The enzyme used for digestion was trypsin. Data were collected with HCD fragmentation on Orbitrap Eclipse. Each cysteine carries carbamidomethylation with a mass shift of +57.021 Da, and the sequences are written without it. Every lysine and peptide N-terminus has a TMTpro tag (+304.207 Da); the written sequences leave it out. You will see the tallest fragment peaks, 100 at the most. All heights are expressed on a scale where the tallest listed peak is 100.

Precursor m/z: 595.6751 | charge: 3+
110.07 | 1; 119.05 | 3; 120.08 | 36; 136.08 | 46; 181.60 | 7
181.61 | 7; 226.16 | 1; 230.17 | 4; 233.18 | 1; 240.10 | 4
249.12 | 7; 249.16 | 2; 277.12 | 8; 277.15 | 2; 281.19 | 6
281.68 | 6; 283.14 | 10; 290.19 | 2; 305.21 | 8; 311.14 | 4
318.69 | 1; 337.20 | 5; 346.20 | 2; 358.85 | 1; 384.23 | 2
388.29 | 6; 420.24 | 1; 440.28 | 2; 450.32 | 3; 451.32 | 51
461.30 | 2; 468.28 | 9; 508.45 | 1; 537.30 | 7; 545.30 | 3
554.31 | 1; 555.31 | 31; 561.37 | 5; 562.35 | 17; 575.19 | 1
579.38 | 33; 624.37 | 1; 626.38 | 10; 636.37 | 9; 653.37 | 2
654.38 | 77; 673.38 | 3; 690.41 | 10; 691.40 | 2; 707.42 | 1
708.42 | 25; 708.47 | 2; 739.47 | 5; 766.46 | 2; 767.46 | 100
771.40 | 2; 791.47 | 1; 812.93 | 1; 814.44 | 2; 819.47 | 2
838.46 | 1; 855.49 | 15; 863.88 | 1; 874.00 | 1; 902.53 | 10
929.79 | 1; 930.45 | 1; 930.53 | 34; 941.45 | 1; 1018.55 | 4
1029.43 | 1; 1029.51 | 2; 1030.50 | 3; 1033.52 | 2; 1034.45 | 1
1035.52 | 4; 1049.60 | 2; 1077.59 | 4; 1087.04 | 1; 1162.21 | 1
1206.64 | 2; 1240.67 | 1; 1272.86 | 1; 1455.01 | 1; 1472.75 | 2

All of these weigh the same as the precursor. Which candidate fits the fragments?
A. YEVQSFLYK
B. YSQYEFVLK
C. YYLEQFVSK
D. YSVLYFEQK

Answer: D
b and y ions matched: 3 for A, 4 for B, 3 for C and 14 for D.

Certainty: 0.99
Fragment annotation:
767.46,b4
654.38,b3
451.32,y1
136.08,Y immonium
120.08,F immonium
930.53,b5
579.38,y2
555.31,b2
708.42,y3
562.35,y2-NH3
855.49,y4
283.14,YF-CO internal
690.41,y3-H2O
626.38,a3
902.53,a5
468.28,b1
636.37,b3-H2O
305.21,cleaved tag
277.12,FE internal
249.12,FE-CO internal
537.30,b2-H2O
281.68,y2-NH3++
739.47,a4
561.37,y2-H2O
1018.55,y5
1077.59,b6
311.14,YF internal
249.16,LY-CO internal
1206.64,b7
440.28,a1
691.40,y3-NH3
1049.60,a6
277.15,LY internal
290.19,y2++
346.20,y3-NH3++
838.46,y4-NH3
226.16,y1++